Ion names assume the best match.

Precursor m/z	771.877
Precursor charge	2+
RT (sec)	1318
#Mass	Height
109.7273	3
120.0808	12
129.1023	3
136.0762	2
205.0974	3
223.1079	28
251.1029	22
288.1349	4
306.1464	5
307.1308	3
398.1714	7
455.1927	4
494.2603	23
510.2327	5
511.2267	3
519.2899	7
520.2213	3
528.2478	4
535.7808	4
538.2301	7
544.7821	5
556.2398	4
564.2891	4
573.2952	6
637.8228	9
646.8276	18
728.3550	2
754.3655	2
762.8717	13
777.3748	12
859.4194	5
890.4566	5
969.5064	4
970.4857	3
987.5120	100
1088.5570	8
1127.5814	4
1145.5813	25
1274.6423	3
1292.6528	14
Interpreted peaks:
m/z 519.2899: y4
m/z 777.3748: y6
m/z 890.4566: y7
m/z 987.5120: y8
m/z 494.2603: y8²⁺
m/z 1088.5570: y9
m/z 544.7821: y9²⁺
m/z 1145.5813: y10
m/z 573.2952: y10²⁺
m/z 1292.6528: y11
m/z 646.8276: y11²⁺
m/z 728.3550: y12²⁺
m/z 251.1029: b2
m/z 398.1714: b3
m/z 455.1927: b4
m/z 556.2398: b5
m/z 129.1023: y1-H2O
m/z 969.5064: y8-H2O
m/z 970.4857: y8-NH3
m/z 535.7808: y9-H2O²⁺
m/z 1127.5814: y10-H2O
m/z 564.2891: y10-H2O²⁺
m/z 1274.6423: y11-H2O
m/z 637.8228: y11-H2O²⁺
m/z 538.2301: b5-H2O
m/z 223.1079: a2
m/z 528.2478: a5
m/z 762.8717: p-H2O²⁺
m/z 205.0974: int FG
m/z 288.1349: int FGT-H2O
m/z 306.1464: int FGT
m/z 120.0808: Imm-F
m/z 136.0762: Imm-Y
Proposed peptides: {"SYFGTPIEESREK": "99%"}
PTMs: none
Formula: C68H103N17O24
Theoretical neutral mass: 1541.7362 Da
Bond coverage: 8 of 12

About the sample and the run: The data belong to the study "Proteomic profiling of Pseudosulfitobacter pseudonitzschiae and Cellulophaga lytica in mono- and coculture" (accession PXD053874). The study's record names Cellulophaga lytica and Pseudosulfitobacter pseudonitzschiae. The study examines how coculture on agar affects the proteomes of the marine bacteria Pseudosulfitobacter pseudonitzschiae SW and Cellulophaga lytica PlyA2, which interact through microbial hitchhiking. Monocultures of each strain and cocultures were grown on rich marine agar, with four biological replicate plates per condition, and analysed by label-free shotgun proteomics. The digestion used trypsin. Recorded with HCD fragmentation (instrument: Orbitrap Exploris 480).